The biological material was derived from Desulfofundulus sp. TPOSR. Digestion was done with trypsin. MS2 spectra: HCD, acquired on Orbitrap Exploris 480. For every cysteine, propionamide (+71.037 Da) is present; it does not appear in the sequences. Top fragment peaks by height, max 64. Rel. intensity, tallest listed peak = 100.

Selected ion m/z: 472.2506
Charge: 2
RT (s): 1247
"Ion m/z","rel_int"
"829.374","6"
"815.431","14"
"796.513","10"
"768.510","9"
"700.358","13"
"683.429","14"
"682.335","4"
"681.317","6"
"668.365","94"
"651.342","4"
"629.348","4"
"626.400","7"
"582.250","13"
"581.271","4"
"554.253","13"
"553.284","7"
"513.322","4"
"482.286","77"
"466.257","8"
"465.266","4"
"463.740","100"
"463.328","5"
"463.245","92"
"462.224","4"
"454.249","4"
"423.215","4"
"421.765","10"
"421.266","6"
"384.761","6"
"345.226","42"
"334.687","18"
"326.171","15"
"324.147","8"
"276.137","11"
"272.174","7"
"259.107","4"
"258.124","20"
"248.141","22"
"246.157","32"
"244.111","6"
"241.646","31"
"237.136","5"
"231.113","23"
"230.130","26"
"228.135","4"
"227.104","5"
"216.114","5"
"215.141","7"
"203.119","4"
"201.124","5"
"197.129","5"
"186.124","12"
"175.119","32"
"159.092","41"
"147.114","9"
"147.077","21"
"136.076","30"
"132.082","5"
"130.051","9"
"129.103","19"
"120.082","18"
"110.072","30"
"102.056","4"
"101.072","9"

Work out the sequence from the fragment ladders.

Given a precursor m/z of 472.2506 and a charge of 2+, the neutral mass equals 942.487 Da.

y ladder, read from the C-terminal end, beginning with water plus a proton (19.018):
y1 175.119: +156.101 = R
y2 246.157: +71.038 = A
y3 345.226: +99.069 = V
y4 482.286: +137.060 = H
y5 668.365: +186.079 = W
y6 815.431: +147.066 = F
The whole peptide (MH+) lies 128.06 above the last y ion, matching Q

Match: QFWHVAR, calculated mass 942.482 Da.

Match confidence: almost certain
Identified fragments:
m/z 101.072: a1
m/z 110.072: H immonium
m/z 120.082: F immonium
m/z 159.092: W immonium
m/z 175.119: y1
m/z 237.136: internal HV
m/z 241.646: y4++
m/z 246.157: y2
m/z 248.141: a2
m/z 258.124: b2-H2O
m/z 259.107: b2-NH3
m/z 276.137: b2
m/z 324.147: internal WH
m/z 326.171: y5-NH3++
m/z 334.687: y5++
m/z 345.226: y3
m/z 423.215: internal WHV
m/z 463.245: precursor-H2O++
m/z 463.740: precursor-NH3++
m/z 482.286: y4
m/z 581.271: b4-H2O
m/z 582.250: b4-NH3
m/z 651.342: y5-NH3
m/z 668.365: y5
m/z 681.317: b5-NH3
m/z 815.431: y6